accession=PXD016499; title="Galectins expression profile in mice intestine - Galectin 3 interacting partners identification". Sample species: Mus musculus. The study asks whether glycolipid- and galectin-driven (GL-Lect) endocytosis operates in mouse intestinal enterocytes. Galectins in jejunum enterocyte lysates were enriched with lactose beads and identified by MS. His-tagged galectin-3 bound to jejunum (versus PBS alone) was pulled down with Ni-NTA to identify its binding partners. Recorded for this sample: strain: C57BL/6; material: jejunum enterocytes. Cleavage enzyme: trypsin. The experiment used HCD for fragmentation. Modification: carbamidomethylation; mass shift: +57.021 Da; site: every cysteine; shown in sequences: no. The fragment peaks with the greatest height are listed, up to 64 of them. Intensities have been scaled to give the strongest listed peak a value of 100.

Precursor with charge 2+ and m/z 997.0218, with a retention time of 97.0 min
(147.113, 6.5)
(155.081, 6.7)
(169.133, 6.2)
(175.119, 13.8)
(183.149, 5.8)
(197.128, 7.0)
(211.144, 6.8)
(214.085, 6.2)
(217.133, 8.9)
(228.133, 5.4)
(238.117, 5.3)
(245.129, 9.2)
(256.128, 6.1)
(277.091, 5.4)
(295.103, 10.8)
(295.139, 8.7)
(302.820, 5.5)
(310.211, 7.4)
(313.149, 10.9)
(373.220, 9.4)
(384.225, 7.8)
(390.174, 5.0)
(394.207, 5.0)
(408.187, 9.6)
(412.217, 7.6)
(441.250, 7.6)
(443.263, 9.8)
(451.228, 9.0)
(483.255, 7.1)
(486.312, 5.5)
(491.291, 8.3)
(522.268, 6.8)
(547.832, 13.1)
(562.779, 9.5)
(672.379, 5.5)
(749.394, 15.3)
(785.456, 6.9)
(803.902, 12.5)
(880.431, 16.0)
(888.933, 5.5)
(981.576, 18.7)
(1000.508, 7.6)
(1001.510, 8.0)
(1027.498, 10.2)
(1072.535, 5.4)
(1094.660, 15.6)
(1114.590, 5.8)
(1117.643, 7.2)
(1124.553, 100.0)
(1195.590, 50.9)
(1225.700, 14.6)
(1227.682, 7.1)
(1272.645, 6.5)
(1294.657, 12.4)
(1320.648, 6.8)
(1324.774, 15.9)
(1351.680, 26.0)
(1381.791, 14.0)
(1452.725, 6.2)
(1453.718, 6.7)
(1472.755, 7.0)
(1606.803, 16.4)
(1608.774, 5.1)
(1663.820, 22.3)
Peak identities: y1 147.113; y9 1072.535; y11 1272.645; y13 1472.755; b2 295.103; b3 408.187; b2-H2O 277.091; b3-H2O 390.174
Candidates: {"[Acetyl]-DHLLSISLSGYINYLDK": "very low"}